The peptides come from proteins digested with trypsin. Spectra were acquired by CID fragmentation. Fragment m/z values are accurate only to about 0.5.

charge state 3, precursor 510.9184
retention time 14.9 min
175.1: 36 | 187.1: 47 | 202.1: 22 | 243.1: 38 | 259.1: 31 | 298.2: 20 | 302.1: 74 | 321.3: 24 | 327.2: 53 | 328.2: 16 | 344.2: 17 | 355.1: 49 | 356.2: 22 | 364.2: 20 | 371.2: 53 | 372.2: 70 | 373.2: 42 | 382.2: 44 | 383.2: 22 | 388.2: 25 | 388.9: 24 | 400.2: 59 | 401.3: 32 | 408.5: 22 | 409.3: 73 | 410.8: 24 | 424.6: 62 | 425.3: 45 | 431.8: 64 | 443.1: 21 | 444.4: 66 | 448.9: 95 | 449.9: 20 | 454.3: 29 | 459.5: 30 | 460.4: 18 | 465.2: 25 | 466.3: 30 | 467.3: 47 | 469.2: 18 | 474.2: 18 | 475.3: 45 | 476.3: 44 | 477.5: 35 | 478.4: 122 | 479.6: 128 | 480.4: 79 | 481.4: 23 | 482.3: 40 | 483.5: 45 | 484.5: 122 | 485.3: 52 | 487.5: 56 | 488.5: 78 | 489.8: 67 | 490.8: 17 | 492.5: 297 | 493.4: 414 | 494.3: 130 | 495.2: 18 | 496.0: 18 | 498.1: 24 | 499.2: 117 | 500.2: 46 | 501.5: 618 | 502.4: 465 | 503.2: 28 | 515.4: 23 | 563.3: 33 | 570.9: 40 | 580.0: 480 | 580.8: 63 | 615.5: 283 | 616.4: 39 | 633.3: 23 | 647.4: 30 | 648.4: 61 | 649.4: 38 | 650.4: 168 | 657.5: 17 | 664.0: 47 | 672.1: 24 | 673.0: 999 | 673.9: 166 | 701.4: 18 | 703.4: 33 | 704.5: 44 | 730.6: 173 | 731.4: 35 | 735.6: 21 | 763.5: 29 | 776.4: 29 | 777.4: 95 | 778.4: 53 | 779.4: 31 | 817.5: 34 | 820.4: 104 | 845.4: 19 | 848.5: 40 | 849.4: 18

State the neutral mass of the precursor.
From (m/z − 1.00728) × 3 we get 1529.733 Da.

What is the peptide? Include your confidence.
ADDAEAATEEKPKR
How sure: confident, 99%

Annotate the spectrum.
175.1 -> y(1), 187.1 -> b(2), 302.1 -> b(3), 400.2 -> y(3), 448.9 -> y(12)(3+), 479.6 -> y(8)(2+), 493.4 -> b(10)-18(2+), 580.0 -> y(10)(2+), 615.5 -> y(11)(2+), 673.0 -> y(12)(2+), 730.6 -> y(13)(2+)

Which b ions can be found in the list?
b2 and b3.

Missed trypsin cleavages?
n = 1; after K13.

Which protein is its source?
Trigger factor (tig, A0A1M6FL79, Butyrivibrio fibrisolvens), residues 444 to 457.

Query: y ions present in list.
y1, y3, y8, y10, y11, y12 and y13.